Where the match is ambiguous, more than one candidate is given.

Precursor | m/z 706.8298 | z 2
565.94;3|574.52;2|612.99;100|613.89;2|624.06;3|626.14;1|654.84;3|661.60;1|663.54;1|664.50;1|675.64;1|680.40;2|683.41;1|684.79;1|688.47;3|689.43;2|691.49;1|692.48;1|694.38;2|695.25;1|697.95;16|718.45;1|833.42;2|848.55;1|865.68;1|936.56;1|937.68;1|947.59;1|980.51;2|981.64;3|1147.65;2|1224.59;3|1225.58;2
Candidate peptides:
#1 STPFFDFFNYK, 0.99
Modified residues: none; Theoretical neutral mass: 1411.6449 Da; Bonds covered: 2 of 10; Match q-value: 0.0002; Measured neutral mass: 1411.645 Da; Residues whose order the peaks leave open: S1-T2, P3-F4, F5-K11
Interpreted peaks: y7 at 980.51, y9 at 1224.59, y9^2+ at 612.99, parent-18^2+ at 697.95, y9 isotope at 1225.58

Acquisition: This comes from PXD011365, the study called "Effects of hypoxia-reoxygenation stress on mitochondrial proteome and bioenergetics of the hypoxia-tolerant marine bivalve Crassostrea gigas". Taxonomy: Magallana gigas. Digestion was done with trypsin. Expect fragment mass errors of up to 0.5 m/z.